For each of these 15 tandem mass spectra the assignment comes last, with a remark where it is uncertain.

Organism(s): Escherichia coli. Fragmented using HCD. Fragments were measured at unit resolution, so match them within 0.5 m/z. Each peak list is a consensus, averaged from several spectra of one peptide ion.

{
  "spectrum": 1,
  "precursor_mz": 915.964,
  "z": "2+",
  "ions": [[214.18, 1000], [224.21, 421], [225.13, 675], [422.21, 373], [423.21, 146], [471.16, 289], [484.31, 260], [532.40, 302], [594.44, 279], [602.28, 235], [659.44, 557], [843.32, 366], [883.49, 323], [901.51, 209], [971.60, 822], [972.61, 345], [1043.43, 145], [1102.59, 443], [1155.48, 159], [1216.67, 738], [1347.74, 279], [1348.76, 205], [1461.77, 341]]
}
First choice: QLQNMNMAQLQAEIAK
Probability correct: 0.90
Also possible: none
Marked peaks: 214.18 is a2, 224.21 is b2-H2O, 225.13 is b2-NH3, 484.31 is b4, 659.44 is y6, 883.49 is y8-NH3, 971.60 is y9, 972.61 is y9 13C, 1102.59 is y10, 1155.48 is b10-NH3, 1216.67 is y11, 1347.74 is y12, 1348.76 is y12 13C, 1461.77 is y13

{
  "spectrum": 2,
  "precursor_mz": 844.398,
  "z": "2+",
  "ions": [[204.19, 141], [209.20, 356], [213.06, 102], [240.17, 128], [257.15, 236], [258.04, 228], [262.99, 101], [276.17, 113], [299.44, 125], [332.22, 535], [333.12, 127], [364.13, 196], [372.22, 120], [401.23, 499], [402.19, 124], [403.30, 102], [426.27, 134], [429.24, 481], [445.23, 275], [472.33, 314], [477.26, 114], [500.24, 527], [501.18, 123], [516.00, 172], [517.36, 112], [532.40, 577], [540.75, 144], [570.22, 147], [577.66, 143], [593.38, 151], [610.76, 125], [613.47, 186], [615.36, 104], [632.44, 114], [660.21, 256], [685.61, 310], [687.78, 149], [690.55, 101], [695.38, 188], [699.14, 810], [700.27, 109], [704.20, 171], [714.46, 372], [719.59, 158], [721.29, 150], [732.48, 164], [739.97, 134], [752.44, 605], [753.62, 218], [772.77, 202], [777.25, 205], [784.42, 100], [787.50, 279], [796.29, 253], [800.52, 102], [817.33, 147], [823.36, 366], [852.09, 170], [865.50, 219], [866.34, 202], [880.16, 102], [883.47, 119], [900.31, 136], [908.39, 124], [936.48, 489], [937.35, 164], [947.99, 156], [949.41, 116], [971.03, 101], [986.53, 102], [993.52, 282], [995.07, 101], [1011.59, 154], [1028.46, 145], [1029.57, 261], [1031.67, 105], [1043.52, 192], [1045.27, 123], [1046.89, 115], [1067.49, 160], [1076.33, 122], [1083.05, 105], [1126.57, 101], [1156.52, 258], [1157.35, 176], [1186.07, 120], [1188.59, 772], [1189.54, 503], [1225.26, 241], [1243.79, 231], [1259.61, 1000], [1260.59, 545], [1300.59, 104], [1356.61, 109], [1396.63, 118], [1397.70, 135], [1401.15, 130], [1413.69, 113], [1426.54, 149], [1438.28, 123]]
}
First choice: GSFHAC[+57.0215]YLGYSIGQK
Probability correct: 0.99
Also possible: none
Marked peaks: 257.15 is y2-H2O, 332.22 is y3, 401.23 is a4, 429.24 is b4, 445.23 is y4, 500.24 is b5, 501.18 is b5 13C, 532.40 is y5, 660.21 is b6, 695.38 is y6, 699.14 is y12^2+, 752.44 is y7, 753.62 is y7 13C, 823.36 is b7, 865.50 is y8, 936.48 is b8, 937.35 is b8 13C, 993.52 is b9, 1011.59 is y9-NH3, 1028.46 is y9, 1156.52 is b10, 1157.35 is b10 13C, 1188.59 is y10, 1189.54 is y10 13C, 1259.61 is y11, 1260.59 is y11 13C, 1356.61 is b12, 1396.63 is y12, 1413.69 is b13

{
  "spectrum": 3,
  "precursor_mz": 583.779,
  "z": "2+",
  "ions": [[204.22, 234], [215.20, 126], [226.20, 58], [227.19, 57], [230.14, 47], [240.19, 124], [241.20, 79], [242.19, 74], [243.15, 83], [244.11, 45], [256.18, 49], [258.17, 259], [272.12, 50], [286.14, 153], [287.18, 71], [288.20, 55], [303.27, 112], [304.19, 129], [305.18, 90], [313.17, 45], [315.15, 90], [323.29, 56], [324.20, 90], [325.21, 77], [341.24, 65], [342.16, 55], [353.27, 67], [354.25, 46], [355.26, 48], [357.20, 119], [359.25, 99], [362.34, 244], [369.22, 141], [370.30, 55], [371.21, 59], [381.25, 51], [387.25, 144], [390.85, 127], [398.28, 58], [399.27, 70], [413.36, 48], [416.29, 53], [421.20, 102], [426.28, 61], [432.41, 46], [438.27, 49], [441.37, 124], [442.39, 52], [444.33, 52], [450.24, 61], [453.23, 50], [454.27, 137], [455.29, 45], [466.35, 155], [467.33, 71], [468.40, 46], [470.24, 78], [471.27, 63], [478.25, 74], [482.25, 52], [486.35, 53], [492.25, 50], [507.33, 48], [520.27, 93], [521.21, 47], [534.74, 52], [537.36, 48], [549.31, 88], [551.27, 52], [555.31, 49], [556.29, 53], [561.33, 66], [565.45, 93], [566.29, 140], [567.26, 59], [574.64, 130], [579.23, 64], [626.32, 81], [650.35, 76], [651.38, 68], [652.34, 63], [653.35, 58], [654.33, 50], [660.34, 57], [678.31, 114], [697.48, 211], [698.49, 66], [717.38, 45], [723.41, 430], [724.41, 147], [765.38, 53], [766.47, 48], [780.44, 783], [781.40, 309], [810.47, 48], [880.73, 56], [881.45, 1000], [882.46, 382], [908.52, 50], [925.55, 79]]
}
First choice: N[+0.9840]GITGPC[+57.0215]YVGK
Probability correct: 0.99
Also possible: none
Marked peaks: 204.22 is y2, 258.17 is a3, 286.14 is b3, 303.27 is y3, 359.25 is a4, 362.34 is y6^2+, 369.22 is b4-H2O, 387.25 is b4, 390.85 is y7^2+, 426.28 is b5-H2O, 441.37 is y8^2+, 444.33 is b5, 466.35 is y4, 626.32 is y5, 723.41 is y6, 724.41 is y6 13C, 780.44 is y7, 781.40 is y7 13C, 881.45 is y8, 882.46 is y8 13C

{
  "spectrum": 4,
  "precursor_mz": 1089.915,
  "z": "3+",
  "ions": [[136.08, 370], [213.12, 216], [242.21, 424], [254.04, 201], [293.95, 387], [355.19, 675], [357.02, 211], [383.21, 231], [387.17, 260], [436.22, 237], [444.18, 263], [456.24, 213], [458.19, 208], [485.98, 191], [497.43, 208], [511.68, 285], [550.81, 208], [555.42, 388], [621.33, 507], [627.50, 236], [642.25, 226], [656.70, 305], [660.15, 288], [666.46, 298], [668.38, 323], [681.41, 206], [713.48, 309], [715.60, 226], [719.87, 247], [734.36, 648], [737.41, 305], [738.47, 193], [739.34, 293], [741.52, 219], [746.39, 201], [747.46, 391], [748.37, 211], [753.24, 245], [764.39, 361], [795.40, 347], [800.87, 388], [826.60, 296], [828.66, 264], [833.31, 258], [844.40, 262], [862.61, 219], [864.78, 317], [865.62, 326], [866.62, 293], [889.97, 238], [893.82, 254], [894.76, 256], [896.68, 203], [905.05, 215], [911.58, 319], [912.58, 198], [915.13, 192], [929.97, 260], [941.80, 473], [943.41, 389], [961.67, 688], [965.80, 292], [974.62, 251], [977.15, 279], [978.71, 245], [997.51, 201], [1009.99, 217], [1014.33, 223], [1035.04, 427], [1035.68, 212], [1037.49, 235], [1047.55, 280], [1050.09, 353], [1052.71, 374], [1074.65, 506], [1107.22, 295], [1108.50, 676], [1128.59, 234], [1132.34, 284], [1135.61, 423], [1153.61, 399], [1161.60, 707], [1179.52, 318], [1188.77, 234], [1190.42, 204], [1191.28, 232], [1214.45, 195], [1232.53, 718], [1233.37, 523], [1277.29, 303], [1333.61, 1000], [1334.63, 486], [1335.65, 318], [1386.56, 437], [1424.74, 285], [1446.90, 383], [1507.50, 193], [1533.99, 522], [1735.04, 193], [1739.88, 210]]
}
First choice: LQAQASGVALLTPEQVQSLTASLQVLTDEEK
Probability correct: 0.99
Also possible: none
Marked peaks: 242.21 is b2, 387.17 is y3-H2O, 621.33 is y5, 734.36 is y6, 737.41 is b8-H2O, 826.60 is b9, 833.31 is y7, 911.58 is b18^2+, 961.67 is y8, 1035.68 is b11-NH3, 1052.71 is b11, 1074.65 is y9, 1108.50 is y20^2+, 1153.61 is b12, 1161.60 is y10, 1232.53 is y11, 1233.37 is y11 13C, 1333.61 is y12, 1334.63 is y12 13C, 1446.90 is y13, 1533.99 is y14, 1735.04 is b17

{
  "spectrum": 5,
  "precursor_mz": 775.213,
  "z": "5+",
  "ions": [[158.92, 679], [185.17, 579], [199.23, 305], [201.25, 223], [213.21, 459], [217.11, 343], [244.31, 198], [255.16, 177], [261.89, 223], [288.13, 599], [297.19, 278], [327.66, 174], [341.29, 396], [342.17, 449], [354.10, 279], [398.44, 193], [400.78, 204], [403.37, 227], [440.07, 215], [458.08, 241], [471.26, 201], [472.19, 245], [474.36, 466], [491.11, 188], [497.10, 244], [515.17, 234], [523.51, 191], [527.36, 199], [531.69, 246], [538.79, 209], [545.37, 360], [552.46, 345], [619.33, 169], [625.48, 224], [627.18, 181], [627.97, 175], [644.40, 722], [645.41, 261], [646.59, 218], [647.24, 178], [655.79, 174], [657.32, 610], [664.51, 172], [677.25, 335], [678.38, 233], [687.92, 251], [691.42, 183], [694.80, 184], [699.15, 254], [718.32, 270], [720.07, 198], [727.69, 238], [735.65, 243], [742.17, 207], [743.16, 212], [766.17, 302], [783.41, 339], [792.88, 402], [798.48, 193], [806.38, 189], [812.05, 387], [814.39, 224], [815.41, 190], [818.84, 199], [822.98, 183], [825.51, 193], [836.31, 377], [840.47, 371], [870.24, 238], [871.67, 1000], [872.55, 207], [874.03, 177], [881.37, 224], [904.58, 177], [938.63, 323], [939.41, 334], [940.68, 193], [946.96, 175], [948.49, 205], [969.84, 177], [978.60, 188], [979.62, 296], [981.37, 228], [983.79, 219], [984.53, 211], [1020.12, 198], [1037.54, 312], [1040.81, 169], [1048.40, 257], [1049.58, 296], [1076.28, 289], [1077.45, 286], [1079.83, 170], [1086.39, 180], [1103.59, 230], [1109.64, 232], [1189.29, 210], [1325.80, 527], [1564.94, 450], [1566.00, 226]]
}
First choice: IVIDSGVDSGRPIGVVPFQWAGPGAAPEDIGGIVAADLR
Probability correct: 0.90
Also possible: none
Marked peaks: 185.17 is a2, 213.21 is b2, 288.13 is y2, 403.37 is y3, 474.36 is y4, 527.36 is y5-H2O, 545.37 is y5, 644.40 is y6, 645.41 is y6 13C, 699.15 is y14^2+, 871.67 is y9, 872.55 is y9 13C, 984.53 is y10, 1325.80 is y13, 1564.94 is b16, 1566.00 is b16 13C

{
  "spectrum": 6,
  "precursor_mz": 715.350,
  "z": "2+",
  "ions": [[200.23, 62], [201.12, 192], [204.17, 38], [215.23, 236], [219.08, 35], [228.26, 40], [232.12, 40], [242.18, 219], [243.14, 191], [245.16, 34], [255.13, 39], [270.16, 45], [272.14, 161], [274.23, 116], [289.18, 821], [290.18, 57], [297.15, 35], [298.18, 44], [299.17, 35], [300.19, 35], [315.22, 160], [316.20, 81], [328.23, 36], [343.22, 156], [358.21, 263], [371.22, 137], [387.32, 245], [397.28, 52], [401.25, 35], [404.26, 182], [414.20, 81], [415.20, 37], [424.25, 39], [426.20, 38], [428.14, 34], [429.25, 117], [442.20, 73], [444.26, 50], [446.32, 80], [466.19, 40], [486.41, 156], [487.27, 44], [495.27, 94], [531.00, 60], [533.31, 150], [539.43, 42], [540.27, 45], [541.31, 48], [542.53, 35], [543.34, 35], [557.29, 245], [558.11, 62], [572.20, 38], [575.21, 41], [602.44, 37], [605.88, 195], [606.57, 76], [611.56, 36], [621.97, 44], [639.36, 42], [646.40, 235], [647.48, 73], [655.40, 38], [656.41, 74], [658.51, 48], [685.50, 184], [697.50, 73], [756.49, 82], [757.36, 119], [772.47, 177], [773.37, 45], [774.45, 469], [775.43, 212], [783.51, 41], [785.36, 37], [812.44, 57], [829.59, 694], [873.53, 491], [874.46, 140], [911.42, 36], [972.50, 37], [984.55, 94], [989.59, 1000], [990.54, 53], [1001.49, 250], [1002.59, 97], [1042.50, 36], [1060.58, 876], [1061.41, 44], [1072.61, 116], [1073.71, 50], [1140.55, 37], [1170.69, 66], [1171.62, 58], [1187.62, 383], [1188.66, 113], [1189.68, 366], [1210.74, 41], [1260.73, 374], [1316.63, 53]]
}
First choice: LEDAQVQLENN[+0.9840]R
Probability correct: 0.55
Also possible: LEDAQVQLEN[+0.9840]NR [0.45]
Same sequence; the site is what is uncertain.
Marked peaks under the best match: 215.23 is a2, 243.14 is b2, 272.14 is y2-H2O, 290.18 is y2, 358.21 is b3, 401.25 is a4, 404.26 is y3, 429.25 is b4, 533.31 is y4, 539.43 is b5-H2O, 540.27 is b5-NH3, 557.29 is b5, 558.11 is b5 13C, 639.36 is b6-NH3, 646.40 is y5, 647.48 is y5 13C, 656.41 is b6, 756.49 is y6-H2O or a7, 757.36 is y6-NH3, 774.45 is y6, 775.43 is y6 13C, 873.53 is y7, 874.46 is y7 13C, 984.55 is y8-NH3, 1001.49 is y8, 1002.59 is y8 13C, 1072.61 is y9, 1073.71 is y9 13C, 1140.55 is b10, 1170.69 is y10-NH3, 1171.62 is y10-NH3 13C, 1187.62 is y10, 1188.66 is y10 13C, 1316.63 is y11

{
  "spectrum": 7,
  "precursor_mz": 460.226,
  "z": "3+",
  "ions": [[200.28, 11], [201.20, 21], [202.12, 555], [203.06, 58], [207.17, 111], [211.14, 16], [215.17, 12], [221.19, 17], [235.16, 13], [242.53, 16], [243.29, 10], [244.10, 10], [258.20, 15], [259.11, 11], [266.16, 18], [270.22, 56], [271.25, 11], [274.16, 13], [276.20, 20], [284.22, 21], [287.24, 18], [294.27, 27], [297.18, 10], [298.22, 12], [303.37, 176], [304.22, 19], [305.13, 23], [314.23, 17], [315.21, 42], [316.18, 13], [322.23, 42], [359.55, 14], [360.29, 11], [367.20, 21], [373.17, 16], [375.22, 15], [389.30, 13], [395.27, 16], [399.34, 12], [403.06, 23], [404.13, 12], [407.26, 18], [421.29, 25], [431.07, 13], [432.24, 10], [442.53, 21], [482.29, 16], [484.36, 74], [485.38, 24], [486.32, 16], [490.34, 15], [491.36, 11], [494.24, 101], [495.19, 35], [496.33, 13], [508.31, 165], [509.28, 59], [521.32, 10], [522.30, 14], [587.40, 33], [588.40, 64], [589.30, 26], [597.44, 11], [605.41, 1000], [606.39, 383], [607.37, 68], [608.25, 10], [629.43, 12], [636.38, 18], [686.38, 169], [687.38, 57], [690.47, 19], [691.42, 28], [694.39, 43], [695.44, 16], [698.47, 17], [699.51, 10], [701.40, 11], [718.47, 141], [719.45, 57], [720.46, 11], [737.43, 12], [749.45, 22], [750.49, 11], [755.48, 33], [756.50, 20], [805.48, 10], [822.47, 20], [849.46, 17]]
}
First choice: GDAELAQSISMTR
Probability correct: 0.90
Also possible: none
Marked peaks: 276.20 is y2, 494.24 is y4, 495.19 is y4 13C, 694.39 is y6, 695.44 is y6 13C

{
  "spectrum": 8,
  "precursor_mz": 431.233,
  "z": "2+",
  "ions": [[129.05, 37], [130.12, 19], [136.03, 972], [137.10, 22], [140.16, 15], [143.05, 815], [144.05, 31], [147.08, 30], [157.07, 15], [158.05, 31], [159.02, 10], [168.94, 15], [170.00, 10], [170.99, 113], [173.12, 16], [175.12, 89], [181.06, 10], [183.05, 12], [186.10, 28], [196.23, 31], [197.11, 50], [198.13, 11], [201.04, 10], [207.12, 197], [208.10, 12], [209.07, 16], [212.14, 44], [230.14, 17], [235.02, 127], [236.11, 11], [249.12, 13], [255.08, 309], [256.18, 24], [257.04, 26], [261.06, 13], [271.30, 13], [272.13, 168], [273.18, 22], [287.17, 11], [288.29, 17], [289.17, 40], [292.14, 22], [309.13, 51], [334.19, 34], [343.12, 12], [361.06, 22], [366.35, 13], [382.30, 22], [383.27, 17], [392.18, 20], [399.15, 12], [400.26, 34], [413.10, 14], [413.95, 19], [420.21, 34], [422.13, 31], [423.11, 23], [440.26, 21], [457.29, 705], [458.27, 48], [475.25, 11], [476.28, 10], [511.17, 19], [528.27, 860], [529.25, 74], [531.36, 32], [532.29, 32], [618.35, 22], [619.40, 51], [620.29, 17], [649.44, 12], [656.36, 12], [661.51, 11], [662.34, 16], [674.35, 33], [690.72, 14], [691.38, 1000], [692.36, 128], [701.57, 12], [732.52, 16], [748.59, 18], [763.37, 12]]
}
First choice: GIYAGQPR
Probability correct: 0.99
Also possible: none
Marked peaks: 136.03 is immonium Y, 143.05 is a2, 158.05 is y1-NH3, 170.99 is b2, 175.12 is y1, 272.13 is y2, 334.19 is b3, 382.30 is y3-H2O, 400.26 is y3, 440.26 is y4-NH3, 457.29 is y4, 458.27 is y4 13C, 528.27 is y5, 529.25 is y5 13C, 674.35 is y6-NH3, 691.38 is y6, 692.36 is y6 13C

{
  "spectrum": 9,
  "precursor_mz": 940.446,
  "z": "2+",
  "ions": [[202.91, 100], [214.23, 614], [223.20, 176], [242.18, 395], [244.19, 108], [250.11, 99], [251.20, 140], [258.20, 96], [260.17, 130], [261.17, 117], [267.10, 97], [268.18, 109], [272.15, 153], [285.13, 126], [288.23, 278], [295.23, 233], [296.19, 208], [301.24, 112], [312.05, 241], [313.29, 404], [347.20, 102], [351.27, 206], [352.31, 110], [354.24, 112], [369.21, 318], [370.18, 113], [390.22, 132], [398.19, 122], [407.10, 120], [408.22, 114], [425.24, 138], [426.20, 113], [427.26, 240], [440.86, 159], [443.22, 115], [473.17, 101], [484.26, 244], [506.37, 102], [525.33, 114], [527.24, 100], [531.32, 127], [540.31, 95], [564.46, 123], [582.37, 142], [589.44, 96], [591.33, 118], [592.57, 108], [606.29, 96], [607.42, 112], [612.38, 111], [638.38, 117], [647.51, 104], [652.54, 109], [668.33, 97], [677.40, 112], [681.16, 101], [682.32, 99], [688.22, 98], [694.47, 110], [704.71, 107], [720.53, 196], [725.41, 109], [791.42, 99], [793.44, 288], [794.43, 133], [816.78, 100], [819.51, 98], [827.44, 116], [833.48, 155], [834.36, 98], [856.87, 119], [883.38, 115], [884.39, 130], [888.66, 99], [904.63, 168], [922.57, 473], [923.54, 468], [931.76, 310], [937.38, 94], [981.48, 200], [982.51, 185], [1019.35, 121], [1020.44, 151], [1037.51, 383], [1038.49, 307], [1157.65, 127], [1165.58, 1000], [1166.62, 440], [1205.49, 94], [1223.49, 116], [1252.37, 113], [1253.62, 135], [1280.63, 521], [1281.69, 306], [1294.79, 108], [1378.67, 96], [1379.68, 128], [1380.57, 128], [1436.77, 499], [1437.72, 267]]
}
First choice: QIAMGVDGAN[+0.9840]EVYNEIR
Probability correct: 0.99
Also possible: none
Marked peaks: 214.23 is a2, 242.18 is b2, 285.13 is a3, 288.23 is y2, 295.23 is b3-H2O, 313.29 is b3, 427.26 is b4-NH3, 484.26 is b5-NH3, 531.32 is y4, 582.37 is b6-H2O, 677.40 is y5-NH3, 694.47 is y5, 793.44 is y6, 794.43 is y6 13C, 922.57 is y7, 931.76 is precursor-H2O^2+, 1037.51 is y8, 1038.49 is y8 13C, 1165.58 is y10, 1166.62 is y10 13C, 1280.63 is y11, 1281.69 is y11 13C, 1379.68 is y12, 1380.57 is y12 13C, 1436.77 is y13, 1437.72 is y13 13C

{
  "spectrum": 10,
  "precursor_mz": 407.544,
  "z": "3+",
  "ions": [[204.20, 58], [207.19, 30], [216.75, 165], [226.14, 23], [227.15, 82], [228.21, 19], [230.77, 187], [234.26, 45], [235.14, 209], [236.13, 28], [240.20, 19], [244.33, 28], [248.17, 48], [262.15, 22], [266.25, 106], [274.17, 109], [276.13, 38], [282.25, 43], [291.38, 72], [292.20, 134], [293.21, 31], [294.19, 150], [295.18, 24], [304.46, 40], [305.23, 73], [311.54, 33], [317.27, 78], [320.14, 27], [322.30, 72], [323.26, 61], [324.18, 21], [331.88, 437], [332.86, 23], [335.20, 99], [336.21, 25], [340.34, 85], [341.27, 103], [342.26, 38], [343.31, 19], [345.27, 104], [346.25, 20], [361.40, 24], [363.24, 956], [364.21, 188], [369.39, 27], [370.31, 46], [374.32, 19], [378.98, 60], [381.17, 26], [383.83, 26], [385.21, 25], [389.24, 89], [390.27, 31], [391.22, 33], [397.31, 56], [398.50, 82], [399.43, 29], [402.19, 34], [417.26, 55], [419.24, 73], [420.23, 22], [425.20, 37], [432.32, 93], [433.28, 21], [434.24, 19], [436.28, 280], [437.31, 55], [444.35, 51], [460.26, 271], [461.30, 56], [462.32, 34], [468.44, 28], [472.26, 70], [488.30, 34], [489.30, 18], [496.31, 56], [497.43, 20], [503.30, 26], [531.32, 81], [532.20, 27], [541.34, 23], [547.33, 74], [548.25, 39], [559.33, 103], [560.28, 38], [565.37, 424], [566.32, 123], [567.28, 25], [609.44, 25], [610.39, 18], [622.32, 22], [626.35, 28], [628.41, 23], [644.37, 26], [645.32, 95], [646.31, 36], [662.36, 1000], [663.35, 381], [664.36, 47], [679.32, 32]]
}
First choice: PHGAPVPENFR
Probability correct: 0.99
Also possible: none
Marked peaks: 207.19 is a2, 230.77 is b5^2+, 235.14 is b2, 274.17 is b3-H2O, 292.20 is b3, 322.30 is y2, 331.88 is y5^2+, 335.20 is a4, 345.27 is b4-H2O, 363.24 is b4, 364.21 is b4 13C, 436.28 is y3, 437.31 is y3 13C, 460.26 is b5, 461.30 is b5 13C, 559.33 is b6, 560.28 is b6 13C, 565.37 is y4, 566.32 is y4 13C, 645.32 is y5-NH3, 646.31 is y5-NH3 13C, 662.36 is y5, 663.35 is y5 13C

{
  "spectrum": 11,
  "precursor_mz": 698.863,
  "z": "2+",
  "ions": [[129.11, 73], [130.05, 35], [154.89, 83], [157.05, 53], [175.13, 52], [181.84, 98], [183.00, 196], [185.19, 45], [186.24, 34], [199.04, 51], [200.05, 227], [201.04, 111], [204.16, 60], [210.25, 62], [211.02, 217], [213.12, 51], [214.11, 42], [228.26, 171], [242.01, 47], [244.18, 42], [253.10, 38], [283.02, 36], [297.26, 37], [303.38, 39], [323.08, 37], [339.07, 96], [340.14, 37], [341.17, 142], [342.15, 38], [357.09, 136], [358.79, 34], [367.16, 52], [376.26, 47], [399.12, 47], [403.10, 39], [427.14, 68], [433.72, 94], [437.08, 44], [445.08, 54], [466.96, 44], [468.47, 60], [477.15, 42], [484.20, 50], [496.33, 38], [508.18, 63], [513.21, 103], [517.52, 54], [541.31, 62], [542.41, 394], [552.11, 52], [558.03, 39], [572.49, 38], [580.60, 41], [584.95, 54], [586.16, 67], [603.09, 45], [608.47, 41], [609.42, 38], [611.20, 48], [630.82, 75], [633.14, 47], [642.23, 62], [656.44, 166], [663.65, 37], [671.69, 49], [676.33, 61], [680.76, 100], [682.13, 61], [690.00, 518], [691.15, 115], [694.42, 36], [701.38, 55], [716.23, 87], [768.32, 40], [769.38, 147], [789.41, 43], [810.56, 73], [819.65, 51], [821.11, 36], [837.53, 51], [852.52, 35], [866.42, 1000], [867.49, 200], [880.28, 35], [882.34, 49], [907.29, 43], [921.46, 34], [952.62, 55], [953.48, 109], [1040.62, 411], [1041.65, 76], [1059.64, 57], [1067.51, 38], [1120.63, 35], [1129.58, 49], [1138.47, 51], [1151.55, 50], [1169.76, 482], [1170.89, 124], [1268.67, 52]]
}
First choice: QVESSPLNPAQAR
Probability correct: 0.99
Also possible: none
Marked peaks: 175.13 is y1, 200.05 is a2, 210.25 is b2-H2O, 211.02 is b2-NH3, 228.26 is b2, 339.07 is b3-H2O, 357.09 is b3, 433.72 is y8^2+, 513.21 is b5-H2O, 542.41 is y5, 656.44 is y6, 690.00 is precursor-H2O^2+, 769.38 is y7, 837.53 is b8-H2O, 866.42 is y8, 867.49 is y8 13C, 952.62 is b9, 953.48 is y9, 1040.62 is y10, 1041.65 is y10 13C, 1169.76 is y11, 1170.89 is y11 13C, 1268.67 is y12

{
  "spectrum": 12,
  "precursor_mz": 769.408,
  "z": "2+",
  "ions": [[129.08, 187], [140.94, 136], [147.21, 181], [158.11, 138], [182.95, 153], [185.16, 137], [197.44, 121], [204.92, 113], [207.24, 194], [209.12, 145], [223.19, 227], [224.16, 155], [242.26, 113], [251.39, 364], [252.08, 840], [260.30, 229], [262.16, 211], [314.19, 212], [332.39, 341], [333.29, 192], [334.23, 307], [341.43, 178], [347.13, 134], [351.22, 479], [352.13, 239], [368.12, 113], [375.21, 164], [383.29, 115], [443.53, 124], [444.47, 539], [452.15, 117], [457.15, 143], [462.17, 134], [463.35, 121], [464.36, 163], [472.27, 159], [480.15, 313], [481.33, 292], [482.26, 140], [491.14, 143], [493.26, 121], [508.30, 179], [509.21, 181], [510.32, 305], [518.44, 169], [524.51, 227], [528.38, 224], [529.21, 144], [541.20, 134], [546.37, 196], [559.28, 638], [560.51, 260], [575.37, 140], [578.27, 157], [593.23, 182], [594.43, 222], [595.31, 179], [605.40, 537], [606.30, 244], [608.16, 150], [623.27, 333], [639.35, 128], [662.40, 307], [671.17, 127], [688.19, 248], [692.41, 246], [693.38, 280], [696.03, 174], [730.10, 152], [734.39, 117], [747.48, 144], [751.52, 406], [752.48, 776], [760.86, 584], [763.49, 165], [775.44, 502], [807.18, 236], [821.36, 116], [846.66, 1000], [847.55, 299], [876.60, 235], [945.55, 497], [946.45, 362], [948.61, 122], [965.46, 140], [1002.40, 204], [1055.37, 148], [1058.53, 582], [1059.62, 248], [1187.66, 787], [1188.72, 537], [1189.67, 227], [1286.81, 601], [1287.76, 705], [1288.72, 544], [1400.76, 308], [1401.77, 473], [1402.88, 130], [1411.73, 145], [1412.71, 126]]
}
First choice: HNVELVAIGNGTASR
Probability correct: 0.99
Also possible: none
Marked peaks: 158.11 is y1-NH3, 252.08 is b2, 262.16 is y2, 334.23 is b3-NH3, 351.22 is b3, 462.17 is b4-H2O, 480.15 is b4, 491.14 is y5, 575.37 is b5-H2O, 593.23 is b5, 605.40 is y6, 606.30 is y6 13C, 662.40 is y7, 692.41 is b6, 760.86 is precursor-H2O^2+, 763.49 is b7, 775.44 is y8, 846.66 is y9, 847.55 is y9 13C, 876.60 is b8, 945.55 is y10, 946.45 is y10 13C, 1058.53 is y11, 1059.62 is y11 13C, 1187.66 is y12, 1188.72 is y12 13C, 1286.81 is y13, 1400.76 is y14

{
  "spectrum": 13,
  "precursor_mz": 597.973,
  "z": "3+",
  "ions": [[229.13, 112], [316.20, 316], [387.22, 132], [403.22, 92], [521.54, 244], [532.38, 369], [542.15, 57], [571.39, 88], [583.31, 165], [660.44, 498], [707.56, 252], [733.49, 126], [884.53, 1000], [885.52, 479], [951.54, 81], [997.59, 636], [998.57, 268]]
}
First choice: E[-18.0106]TPADAEVISHQLMLR
Probability correct: 0.90
Also possible: none
Marked peaks: 521.54 is y14-H2O^3+, 532.38 is y4, 660.44 is y5, 884.53 is y7, 885.52 is y7 13C, 997.59 is y8, 998.57 is y8 13C

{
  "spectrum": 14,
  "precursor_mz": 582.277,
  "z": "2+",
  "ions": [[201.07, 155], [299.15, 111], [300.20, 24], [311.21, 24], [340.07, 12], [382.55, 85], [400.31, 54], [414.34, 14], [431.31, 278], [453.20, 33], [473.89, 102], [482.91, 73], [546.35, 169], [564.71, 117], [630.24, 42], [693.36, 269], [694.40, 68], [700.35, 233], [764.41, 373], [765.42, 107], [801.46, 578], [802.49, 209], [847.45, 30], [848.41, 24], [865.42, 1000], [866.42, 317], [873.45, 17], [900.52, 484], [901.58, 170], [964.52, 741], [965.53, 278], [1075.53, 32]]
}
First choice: AQVTAM[+15.9949]DAGQR
Probability correct: 0.99
Also possible: none
Marked peaks: 299.15 is b3, 382.55 is y7^2+, 400.31 is b4, 414.34 is y4-NH3, 431.31 is y4, 453.20 is b5-H2O, 473.89 is y9-H2O^2+, 482.91 is y9^2+, 546.35 is y5, 693.36 is y6, 694.40 is y6 13C, 764.41 is y7, 765.42 is y7 13C, 847.45 is y8-H2O, 865.42 is y8, 866.42 is y8 13C, 964.52 is y9, 965.53 is y9 13C, 1075.53 is y10-NH3

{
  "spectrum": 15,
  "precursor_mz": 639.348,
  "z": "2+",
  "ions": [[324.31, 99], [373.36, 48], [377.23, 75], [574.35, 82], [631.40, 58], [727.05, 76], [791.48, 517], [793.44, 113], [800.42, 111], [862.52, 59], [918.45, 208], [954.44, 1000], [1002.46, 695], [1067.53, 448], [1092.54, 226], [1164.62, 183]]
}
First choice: IPLYGAQYPQK
Probability correct: 0.90
Also possible: none
Marked peaks: 324.31 is b3, 791.48 is y7, 954.44 is y8, 1067.53 is y9, 1164.62 is y10